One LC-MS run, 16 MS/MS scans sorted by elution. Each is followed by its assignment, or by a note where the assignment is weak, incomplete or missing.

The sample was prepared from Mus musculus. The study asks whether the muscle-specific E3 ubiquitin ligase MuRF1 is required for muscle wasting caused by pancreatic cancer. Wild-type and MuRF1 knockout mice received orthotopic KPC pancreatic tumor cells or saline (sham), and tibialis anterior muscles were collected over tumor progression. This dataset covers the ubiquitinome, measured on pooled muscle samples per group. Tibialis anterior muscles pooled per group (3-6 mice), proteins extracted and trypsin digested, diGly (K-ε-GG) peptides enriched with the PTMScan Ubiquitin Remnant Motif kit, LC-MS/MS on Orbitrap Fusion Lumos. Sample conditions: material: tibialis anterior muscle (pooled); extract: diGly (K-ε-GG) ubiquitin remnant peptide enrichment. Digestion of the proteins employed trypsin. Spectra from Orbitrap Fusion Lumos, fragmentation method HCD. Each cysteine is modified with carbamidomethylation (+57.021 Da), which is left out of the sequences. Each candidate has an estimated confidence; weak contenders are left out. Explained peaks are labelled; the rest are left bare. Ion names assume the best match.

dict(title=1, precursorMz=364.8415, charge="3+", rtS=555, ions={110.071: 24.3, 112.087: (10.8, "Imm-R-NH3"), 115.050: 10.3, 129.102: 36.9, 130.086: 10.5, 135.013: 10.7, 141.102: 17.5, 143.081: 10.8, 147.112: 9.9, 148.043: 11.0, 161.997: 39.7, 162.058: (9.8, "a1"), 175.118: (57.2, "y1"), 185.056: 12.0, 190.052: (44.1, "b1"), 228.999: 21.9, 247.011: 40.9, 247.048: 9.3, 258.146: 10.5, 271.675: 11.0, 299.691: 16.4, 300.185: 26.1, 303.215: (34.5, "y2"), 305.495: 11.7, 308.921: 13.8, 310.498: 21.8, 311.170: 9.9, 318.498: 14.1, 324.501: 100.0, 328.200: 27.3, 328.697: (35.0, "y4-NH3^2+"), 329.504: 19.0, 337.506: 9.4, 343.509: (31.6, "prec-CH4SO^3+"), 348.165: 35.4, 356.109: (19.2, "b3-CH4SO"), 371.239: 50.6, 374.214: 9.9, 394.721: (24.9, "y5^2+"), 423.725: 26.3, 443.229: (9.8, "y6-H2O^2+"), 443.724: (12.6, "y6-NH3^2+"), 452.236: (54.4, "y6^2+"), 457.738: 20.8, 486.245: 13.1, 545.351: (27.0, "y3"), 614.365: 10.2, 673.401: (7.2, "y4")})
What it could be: {"[+42.0106]-M[+15.9949]DDQK[+114.0429]KR": "strong"}

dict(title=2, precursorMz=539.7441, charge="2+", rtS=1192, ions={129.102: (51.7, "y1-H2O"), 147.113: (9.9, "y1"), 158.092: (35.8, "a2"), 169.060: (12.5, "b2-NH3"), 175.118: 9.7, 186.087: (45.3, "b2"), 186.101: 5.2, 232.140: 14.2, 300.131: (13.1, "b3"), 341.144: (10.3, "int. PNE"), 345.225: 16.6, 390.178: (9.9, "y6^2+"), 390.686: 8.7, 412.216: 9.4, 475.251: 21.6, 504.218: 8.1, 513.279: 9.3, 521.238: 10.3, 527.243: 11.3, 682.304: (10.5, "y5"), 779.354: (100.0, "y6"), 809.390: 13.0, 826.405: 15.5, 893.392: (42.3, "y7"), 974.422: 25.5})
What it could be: {"NANPNEYEK": "very strong"}

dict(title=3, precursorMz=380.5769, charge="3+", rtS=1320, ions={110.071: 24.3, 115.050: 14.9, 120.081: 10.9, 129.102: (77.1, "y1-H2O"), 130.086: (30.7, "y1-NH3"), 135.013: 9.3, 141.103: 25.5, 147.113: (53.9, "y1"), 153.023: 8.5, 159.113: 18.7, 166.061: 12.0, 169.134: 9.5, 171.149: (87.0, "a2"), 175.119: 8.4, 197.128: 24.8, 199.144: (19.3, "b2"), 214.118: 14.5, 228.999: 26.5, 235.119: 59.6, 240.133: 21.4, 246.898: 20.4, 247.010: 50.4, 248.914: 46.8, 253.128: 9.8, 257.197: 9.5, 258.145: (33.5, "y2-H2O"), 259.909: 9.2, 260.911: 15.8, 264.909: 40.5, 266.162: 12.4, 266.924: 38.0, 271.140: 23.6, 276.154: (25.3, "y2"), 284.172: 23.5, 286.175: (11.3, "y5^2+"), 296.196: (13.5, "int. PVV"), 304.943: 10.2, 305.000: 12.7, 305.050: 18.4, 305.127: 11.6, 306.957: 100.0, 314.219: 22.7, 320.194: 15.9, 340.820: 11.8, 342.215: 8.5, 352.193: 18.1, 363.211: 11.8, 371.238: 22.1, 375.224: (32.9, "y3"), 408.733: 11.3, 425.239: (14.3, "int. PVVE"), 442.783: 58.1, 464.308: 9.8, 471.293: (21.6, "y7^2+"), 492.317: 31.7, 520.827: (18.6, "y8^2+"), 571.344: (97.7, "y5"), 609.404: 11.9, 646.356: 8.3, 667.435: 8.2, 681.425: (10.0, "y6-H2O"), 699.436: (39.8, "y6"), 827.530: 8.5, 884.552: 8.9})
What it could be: {"VVK[+114.0429]KPVVEK": "very strong"}

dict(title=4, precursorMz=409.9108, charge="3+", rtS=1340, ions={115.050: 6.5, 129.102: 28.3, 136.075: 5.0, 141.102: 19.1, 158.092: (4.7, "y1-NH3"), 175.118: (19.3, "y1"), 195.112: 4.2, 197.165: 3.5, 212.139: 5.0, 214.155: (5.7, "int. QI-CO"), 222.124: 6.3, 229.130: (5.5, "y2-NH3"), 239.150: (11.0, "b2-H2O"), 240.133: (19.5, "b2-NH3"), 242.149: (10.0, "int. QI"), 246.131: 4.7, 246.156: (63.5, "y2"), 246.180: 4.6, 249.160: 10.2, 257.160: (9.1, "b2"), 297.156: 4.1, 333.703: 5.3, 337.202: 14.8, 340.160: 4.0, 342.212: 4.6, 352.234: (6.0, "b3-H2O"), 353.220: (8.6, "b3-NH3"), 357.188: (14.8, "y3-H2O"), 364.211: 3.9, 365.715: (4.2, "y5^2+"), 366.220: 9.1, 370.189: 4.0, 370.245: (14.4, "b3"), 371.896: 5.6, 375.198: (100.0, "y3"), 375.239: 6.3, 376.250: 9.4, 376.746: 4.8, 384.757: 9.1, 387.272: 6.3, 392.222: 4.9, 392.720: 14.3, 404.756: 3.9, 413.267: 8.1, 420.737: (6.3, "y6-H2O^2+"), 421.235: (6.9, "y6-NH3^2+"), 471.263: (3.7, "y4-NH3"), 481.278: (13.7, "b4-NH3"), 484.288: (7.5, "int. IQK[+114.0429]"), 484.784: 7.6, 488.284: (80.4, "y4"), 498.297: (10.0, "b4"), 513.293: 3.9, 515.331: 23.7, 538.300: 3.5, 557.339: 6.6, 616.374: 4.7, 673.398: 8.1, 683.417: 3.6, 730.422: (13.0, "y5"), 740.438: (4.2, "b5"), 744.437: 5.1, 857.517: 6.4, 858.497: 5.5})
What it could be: {"KQIQK[+114.0429]LEAR": "weak", "KQLQK[+114.0429]LEAR": "weak"}

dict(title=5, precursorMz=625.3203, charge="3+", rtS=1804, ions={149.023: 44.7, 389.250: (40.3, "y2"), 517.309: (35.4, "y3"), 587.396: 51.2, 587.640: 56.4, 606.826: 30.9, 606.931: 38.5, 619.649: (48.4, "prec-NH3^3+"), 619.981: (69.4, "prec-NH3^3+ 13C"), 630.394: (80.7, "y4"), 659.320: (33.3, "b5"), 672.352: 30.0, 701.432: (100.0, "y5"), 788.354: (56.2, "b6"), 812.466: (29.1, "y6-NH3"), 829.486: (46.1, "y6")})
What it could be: {"CKQLEEEQQALQK[+114.0429]K": "strong", "CKQLEEEQQALQKK[+114.0429]": "very weak"}

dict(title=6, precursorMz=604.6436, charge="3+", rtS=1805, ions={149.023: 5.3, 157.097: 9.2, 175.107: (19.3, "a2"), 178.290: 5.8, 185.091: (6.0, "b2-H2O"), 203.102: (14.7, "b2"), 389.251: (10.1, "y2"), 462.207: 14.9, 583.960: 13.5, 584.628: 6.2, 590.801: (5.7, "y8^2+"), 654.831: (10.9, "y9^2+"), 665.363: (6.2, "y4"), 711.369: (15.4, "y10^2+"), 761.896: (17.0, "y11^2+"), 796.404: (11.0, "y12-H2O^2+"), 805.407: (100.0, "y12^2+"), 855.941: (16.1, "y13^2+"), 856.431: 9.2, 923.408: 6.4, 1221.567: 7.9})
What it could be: {"TTSTLQREETFEK[+114.0429]K": "strong", "TTSTLQREETFEKK[+114.0429]": "very weak"}

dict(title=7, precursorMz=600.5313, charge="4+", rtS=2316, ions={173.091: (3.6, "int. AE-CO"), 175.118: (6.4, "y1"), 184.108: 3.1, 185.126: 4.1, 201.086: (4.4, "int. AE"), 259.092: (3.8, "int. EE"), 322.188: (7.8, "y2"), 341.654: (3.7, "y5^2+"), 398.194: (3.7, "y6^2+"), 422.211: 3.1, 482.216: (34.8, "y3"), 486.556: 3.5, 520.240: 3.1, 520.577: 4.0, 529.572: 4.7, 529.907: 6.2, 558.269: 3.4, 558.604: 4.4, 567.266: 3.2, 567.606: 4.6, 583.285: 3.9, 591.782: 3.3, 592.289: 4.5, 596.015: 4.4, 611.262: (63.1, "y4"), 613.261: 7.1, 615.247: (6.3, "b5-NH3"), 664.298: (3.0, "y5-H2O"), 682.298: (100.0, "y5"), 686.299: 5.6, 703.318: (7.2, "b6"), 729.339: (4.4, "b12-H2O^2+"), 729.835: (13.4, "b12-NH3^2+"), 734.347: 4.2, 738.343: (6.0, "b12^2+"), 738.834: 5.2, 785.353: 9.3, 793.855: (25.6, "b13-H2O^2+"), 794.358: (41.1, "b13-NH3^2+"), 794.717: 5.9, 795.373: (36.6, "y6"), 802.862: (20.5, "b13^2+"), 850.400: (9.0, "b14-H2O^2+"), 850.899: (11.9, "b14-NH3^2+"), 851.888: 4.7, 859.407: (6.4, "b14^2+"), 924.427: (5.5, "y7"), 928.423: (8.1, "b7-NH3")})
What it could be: {"QMKEDAK[+114.0429]GKSEEELAECFR": "weak", "QMKEDAKGK[+114.0429]SEEELAECFR": "very weak"}

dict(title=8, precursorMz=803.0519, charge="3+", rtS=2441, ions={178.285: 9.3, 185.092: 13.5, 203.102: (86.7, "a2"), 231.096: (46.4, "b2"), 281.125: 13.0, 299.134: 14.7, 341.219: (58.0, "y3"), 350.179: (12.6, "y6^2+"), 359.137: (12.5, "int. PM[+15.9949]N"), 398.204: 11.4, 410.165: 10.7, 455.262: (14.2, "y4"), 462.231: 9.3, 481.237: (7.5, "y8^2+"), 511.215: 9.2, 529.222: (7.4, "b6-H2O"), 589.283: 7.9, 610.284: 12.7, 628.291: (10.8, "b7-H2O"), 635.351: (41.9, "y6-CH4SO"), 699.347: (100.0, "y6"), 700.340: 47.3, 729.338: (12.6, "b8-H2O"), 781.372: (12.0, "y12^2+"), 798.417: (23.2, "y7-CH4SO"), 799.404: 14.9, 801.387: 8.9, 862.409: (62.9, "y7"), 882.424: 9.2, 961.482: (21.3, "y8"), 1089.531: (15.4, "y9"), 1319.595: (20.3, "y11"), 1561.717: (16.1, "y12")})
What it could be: {"TEGGTTVTVK[+114.0429]DDQVYPM[+15.9949]NPPK": "strong"}

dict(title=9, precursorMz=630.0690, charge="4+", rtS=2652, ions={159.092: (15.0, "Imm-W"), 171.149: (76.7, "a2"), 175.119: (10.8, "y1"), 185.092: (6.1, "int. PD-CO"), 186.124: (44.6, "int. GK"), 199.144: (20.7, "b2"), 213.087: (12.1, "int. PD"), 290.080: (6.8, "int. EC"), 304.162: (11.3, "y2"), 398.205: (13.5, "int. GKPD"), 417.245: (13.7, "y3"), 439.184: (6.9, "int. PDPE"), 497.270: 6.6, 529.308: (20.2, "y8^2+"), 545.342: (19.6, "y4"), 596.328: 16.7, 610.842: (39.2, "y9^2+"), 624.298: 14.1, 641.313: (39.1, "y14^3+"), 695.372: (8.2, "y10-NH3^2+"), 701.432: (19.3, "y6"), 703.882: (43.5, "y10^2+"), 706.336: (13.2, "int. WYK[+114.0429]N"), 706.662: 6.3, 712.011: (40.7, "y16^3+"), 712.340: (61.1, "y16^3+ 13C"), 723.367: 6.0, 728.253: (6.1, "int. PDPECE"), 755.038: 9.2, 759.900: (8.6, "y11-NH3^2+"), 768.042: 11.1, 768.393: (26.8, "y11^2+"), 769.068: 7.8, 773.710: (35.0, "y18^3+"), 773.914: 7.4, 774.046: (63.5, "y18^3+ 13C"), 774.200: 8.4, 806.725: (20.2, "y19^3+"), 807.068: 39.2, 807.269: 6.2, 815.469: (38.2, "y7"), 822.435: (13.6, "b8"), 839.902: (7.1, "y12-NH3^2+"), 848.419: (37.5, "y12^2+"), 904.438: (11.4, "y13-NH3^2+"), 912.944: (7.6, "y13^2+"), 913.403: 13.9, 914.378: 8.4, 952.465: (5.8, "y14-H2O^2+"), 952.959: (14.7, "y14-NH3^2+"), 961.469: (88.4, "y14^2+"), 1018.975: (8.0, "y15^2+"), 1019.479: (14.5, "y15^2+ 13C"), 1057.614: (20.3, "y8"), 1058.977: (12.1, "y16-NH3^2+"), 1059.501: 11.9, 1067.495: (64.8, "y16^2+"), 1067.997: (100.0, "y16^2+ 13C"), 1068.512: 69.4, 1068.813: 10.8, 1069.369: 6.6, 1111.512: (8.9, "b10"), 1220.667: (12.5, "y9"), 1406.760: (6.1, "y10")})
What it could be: {"VVGKPDPECEWYK[+114.0429]NGVKIER": "very strong"}

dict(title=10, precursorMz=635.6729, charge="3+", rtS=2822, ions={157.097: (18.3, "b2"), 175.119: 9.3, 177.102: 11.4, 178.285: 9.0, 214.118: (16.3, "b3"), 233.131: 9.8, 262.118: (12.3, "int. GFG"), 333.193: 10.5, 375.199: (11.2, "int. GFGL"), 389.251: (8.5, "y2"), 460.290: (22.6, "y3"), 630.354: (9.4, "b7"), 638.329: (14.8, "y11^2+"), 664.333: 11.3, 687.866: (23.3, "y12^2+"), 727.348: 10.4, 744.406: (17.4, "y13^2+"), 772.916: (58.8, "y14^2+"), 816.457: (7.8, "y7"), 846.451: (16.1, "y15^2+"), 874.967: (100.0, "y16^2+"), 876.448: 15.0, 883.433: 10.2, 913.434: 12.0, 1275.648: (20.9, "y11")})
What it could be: {"GVGFGLVDSEKDAAVAK[+114.0429]K": "strong", "GVGFGLVDSEKDAAVAKK[+114.0429]": "very weak"}

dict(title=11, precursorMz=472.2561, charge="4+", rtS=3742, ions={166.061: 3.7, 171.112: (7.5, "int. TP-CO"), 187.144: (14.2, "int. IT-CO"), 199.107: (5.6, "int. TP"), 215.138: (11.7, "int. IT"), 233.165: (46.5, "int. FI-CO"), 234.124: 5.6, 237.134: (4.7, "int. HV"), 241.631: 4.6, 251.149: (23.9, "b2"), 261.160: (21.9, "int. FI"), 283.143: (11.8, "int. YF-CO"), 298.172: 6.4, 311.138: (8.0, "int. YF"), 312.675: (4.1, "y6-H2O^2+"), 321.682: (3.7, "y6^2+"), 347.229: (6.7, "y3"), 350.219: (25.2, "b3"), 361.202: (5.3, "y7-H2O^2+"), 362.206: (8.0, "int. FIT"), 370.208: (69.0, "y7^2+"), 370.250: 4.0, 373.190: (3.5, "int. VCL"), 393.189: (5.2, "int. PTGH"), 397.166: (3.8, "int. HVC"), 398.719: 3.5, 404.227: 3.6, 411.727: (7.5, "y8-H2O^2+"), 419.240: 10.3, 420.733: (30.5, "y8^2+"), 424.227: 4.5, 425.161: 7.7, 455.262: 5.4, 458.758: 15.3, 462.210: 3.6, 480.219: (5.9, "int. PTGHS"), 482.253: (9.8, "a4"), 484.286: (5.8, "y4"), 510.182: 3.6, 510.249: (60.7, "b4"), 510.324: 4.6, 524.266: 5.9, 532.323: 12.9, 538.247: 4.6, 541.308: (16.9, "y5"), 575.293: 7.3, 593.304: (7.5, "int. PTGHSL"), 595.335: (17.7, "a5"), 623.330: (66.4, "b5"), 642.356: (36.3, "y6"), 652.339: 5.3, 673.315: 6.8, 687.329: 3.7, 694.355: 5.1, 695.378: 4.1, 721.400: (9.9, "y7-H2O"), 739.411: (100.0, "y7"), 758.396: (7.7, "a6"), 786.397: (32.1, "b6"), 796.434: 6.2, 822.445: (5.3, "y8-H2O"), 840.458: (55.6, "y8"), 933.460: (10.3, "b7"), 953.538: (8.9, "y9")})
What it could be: {"IHVCLYFITPTGHSLK": "very strong"}

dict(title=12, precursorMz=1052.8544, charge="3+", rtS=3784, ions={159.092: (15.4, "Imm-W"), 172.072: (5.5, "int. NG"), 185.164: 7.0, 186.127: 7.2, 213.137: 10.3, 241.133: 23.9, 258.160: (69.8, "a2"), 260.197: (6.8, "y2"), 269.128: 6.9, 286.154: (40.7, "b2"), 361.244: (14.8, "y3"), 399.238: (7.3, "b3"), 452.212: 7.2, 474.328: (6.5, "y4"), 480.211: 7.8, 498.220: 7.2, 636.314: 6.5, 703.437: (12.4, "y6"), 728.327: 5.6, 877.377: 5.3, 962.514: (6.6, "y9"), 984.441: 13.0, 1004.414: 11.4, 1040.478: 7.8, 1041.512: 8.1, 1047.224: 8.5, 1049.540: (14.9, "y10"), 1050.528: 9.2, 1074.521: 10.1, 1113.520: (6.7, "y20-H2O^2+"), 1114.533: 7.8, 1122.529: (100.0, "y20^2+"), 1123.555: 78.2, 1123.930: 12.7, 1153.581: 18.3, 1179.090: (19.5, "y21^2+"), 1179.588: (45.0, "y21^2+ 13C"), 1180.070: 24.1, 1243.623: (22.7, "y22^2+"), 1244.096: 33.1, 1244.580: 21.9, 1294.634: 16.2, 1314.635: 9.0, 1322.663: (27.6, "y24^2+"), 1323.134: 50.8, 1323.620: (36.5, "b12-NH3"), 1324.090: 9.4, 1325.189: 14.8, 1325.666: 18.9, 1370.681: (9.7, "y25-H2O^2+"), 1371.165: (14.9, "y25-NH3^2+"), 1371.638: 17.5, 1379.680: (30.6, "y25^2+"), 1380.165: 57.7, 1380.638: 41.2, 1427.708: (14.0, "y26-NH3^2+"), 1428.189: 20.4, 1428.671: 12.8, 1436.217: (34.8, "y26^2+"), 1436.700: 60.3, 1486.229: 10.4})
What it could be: {"WVLNGTELPNSEEYRYGVSGSDQTLTIK": "strong"}

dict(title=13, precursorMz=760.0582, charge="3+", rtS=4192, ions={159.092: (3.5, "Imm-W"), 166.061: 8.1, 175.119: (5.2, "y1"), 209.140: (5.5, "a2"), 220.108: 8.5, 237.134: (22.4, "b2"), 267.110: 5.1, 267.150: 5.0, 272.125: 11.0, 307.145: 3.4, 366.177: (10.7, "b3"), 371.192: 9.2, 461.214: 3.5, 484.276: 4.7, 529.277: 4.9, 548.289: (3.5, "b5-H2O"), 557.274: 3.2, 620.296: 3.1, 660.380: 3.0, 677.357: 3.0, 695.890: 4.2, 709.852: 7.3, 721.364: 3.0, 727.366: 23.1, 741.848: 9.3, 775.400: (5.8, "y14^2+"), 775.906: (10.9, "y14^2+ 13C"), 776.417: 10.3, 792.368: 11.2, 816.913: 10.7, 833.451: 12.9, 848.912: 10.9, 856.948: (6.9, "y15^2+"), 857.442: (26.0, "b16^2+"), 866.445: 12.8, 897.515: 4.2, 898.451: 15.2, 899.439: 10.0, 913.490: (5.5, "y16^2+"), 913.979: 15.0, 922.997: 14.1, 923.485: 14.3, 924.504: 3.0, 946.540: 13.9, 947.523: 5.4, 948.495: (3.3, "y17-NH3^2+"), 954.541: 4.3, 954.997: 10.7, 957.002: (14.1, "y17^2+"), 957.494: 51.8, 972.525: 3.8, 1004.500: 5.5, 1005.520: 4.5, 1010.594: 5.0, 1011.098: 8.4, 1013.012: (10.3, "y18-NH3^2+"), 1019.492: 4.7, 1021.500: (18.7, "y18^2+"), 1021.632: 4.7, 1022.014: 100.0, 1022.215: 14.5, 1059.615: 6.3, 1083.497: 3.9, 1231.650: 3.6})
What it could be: {"VHESLYCAAGAWALALAYRR": "strong"}

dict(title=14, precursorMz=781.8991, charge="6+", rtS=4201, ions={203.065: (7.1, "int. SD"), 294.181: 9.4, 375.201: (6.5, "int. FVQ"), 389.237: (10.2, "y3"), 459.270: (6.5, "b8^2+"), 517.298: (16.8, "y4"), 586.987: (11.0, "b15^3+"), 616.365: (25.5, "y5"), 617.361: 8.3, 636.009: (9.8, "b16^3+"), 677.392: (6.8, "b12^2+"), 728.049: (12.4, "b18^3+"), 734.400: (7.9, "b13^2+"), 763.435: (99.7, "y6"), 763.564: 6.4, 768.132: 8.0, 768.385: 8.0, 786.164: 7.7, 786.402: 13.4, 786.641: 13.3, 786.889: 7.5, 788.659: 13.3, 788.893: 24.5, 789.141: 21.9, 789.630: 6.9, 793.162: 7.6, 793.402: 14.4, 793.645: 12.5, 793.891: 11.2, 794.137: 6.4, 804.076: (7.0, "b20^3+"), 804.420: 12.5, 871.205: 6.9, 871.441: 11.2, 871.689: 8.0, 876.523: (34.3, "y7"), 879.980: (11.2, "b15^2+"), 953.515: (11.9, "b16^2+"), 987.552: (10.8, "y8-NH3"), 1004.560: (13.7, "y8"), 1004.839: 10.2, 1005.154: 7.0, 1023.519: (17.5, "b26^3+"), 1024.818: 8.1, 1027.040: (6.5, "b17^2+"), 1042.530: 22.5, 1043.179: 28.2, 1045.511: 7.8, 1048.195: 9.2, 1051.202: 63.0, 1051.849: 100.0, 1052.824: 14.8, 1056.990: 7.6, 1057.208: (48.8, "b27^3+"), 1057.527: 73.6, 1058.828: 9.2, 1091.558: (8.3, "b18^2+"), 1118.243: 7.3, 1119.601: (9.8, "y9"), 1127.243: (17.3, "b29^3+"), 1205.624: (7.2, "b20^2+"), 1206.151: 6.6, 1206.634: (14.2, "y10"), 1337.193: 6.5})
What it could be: {"SKRPPTHITVVHNYQFFELDVYHSDGTPLTSDQIFVQLEK": "strong"}

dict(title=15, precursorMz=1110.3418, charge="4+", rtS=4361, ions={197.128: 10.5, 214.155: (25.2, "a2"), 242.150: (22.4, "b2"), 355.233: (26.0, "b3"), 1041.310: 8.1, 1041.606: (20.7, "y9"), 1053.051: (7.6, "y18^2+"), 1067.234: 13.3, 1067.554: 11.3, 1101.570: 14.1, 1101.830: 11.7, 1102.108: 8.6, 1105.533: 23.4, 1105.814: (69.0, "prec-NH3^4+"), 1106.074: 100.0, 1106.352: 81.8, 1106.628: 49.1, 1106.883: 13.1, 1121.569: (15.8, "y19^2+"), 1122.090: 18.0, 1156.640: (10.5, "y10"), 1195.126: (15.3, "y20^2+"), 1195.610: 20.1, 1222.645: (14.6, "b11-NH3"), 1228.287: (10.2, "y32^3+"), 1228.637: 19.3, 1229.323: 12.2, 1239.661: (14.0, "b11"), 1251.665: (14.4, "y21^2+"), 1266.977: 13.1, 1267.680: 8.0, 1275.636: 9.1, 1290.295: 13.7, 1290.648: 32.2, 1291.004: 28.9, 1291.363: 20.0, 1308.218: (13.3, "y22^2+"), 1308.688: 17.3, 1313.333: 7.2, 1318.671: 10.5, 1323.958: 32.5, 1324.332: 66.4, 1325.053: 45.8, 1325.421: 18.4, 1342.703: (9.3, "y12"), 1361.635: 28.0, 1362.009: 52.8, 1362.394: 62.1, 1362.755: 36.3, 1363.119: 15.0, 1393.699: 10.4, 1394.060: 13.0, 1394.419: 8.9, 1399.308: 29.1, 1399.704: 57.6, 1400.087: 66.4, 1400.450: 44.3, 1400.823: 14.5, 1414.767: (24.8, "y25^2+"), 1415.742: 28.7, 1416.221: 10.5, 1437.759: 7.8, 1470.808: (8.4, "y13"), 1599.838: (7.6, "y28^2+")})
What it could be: {"QLLLTADDRVNPCIGGVILFHETLYQKADDGRPFPQVIK isolated at M+1": "moderate", "QLLLTADDRVNPCIGGVILFHETLYEKADDGRPFPQVIK": "very weak"}

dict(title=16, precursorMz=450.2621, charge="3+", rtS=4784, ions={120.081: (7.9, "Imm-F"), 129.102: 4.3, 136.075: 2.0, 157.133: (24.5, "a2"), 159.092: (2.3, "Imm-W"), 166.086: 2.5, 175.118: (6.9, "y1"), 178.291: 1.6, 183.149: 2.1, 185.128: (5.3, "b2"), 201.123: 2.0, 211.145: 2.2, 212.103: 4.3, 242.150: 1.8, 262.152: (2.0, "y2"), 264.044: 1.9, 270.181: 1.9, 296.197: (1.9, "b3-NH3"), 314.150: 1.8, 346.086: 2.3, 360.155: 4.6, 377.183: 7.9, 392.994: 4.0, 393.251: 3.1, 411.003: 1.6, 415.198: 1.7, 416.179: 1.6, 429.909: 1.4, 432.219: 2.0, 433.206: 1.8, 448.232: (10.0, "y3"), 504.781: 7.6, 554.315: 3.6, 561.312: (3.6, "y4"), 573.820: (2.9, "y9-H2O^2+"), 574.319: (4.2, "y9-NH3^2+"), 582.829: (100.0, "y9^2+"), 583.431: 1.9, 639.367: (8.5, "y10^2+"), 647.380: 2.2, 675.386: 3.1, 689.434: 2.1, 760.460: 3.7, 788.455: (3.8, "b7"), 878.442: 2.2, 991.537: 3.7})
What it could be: {"ALKNLTFLWSR": "very strong"}